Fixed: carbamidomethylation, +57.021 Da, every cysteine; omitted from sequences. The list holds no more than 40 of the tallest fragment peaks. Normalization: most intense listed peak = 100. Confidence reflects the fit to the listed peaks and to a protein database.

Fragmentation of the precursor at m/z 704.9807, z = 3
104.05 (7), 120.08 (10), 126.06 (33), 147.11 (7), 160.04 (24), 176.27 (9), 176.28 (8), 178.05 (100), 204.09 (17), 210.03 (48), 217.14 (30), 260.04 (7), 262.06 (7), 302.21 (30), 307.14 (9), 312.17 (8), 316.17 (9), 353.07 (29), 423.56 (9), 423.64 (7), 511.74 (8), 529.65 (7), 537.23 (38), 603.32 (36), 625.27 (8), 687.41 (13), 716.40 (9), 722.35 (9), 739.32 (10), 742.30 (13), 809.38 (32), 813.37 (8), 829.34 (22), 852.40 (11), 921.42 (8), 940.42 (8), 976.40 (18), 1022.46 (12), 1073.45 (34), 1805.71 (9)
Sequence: MIENHNISTPFSCQFCK
Match confidence: very high, 99%
Other possibilities: nothing close
Intensity explained: 35% | Cleavages seen: 10 of 16 | Protein: Zinc finger E-box-binding homeobox 2 (ZEB2, O60315) | Protein positions: 571-587 | Taxon: Homo sapiens | Neutral mass: 2111.920 Da
Ion assignments:
104.05,Imm-M
120.08,Imm-F
147.11,y1
217.14,a2
307.14,y2
511.74,b9-H2O(2+)
537.23,y8(2+)
625.27,b5
739.32,b6
742.30,y5
813.37,y13(2+)
829.34,y6
852.40,b7
921.42,b8-H2O
976.40,y7
1022.46,b9-H2O
1073.45,y8

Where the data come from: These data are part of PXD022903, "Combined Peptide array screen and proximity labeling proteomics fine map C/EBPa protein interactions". The sample material stems from Homo sapiens. Sample details: strain: NB4; material: cells; extract: neutravidin pulldown of biotinylated proteins; method: BioID, label-free DDA, Q Exactive HF-X. Peptides were produced with trypsin as the protease. Which fragmentation method? HCD.